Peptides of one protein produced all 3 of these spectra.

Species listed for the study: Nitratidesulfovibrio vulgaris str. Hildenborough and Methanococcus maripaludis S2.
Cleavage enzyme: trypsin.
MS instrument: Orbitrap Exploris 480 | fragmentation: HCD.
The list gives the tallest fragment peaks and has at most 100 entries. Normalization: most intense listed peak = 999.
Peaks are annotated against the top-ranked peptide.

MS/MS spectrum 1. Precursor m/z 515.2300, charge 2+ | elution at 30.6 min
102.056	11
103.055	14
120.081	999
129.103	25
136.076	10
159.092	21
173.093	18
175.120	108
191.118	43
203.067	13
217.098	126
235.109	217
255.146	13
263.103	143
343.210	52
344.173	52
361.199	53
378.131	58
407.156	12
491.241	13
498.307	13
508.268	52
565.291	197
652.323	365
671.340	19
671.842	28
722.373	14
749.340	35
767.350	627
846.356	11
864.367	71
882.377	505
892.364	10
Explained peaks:
175.12: y1 +R
361.20: y2 +W
508.27: y3 +F
565.29: y4 +G
652.32: y5 +S
767.35: y6 +D
882.38: y7 +D
263.10: b2 +FD
378.13: b3 +D
344.17: y2-17
491.24: y3-17
749.34: y6-18
864.37: y7-18
235.11: a2
203.07: internal-DS
407.16: internal-DSGF
120.08: imm(F)
159.09: imm(W)
Peptide: FDDSGFWR - 99%

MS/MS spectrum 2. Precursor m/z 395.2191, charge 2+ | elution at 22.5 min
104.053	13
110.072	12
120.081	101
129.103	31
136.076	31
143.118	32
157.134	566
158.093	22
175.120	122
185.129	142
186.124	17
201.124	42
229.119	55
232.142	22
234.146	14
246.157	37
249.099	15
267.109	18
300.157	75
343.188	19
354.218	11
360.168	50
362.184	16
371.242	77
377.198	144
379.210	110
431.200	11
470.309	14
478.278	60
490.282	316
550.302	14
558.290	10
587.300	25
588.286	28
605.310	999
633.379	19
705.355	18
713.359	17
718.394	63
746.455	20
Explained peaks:
175.12: y1 +R
246.16: y2 +A
377.20: y3 +M
490.28: y4 +L
605.31: y5 +D
718.39: y6 +L
185.13: b2 +AL
300.16: b3 +D
158.09: y1-17
360.17: y3-17
587.30: y5-18
588.29: y5-17
157.13: a2
201.12: internal-LD-28
229.12: internal-LD
431.20: internal-DLMA
104.05: imm(M)
Peptide: ALDLMAR - 99%
Apparently also in the isolation window: GIEHLYVPVR [z=3] - y3 371.24, y4 470.31, b5 550.30, y5 633.38, y6 746.46

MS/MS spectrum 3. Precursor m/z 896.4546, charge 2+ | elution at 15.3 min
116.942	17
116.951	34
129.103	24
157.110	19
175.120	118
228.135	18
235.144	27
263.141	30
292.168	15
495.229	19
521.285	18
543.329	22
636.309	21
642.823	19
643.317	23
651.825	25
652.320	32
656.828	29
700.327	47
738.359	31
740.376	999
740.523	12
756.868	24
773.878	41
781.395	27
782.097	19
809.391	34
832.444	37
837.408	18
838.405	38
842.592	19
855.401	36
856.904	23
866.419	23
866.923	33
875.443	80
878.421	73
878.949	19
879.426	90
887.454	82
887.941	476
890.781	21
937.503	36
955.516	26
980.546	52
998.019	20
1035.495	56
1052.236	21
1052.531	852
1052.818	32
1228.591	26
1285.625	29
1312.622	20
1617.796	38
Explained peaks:
175.12: y1 +R
643.32: y5
740.38: y6 +P
855.40: y7 +D
651.83: y11^2
263.14: b2 +VY
781.40: b7
937.50: b8 +R
1052.53: b9 +D
656.83: b11^2 +PY
738.36: b12^2 +Y
773.88: b13^2 +A
1617.80: b14 +A
809.39: b14^2
157.11: y1-18
1228.59: y10-17
1285.63: y11-17
642.82: y11-18^2
700.33: y12-17^2
756.87: y13-17^2
838.41: y14-17^2
1035.50: b9-17
235.14: a2
887.45: parent-18^2
887.94: parent-17^2
228.14: internal-LN
495.23: internal-PYYA
Peptide: VYLNGPHRDPYYAAR - 99%

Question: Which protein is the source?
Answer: Hydrogenase, putative (DVU_2400, Q729F1, Nitratidesulfovibrio vulgaris).

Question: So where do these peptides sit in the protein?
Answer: ALDLMAR (16-22), VYLNGPHRDPYYAAR (114-128), FDDSGFWR (232-239).

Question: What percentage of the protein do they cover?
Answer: 30 of its 360 residues (8%).